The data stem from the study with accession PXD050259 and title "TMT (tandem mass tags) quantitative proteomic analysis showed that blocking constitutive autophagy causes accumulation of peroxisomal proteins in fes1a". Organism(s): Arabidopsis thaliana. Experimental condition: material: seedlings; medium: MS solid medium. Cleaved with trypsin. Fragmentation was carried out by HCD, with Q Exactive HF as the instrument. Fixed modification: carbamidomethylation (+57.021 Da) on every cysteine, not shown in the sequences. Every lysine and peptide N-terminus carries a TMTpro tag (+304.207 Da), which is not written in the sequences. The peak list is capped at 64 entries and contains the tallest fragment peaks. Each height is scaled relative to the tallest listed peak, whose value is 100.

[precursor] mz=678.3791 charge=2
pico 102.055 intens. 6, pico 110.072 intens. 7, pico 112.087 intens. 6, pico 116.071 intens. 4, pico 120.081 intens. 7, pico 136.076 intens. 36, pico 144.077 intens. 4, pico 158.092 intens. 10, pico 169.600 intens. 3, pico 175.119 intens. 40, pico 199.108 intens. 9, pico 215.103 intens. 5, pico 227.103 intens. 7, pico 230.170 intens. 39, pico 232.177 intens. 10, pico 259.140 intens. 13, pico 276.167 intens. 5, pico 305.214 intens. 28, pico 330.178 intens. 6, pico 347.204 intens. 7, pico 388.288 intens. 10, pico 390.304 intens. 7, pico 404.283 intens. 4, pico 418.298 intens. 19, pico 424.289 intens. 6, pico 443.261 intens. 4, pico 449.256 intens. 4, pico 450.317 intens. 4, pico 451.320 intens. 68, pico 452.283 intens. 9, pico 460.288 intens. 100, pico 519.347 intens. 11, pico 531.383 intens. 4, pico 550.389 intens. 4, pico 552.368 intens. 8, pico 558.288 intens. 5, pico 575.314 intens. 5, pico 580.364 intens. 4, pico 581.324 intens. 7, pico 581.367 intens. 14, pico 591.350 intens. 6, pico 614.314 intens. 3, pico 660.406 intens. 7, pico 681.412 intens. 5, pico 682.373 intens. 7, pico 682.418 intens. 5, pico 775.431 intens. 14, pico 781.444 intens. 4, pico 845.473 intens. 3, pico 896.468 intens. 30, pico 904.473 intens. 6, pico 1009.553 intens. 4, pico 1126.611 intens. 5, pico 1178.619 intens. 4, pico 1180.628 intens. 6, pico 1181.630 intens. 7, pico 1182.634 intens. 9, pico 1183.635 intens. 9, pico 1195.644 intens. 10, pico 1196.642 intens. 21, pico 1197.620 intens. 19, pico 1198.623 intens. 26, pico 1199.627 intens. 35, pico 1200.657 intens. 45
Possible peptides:
1. FETVDLATR	0.99
Modifications: only the fixed ones
Elemental formula: C54[13C]7H99N13[15N]2O19
Theoretical neutral mass: 1354.7417 Da
Error: +1.4 ppm
Intensity explained: 42%
Backbone bonds with an ion: 8 of 8
Observed mass: 1354.744 Da
Interpreted peaks:
175.119 → y1
276.167 → y2
347.204 → y3
460.288 → y4
575.314 → y5
775.431 → y7
904.473 → y8
452.283 → b1
581.324 → b2
682.373 → b3
781.444 → b4
896.468 → b5
1009.553 → b6
1181.630 → b8
158.092 → y1-NH3
259.140 → y2-NH3
330.178 → y3-NH3
443.261 → y4-NH3
558.288 → y5-NH3
424.289 → a1
102.055 → immonium E
112.087 → immonium R-NH3
120.081 → immonium F
305.214 → intact tag
1182.634 → b8 isotope
1183.635 → b8 2nd isotope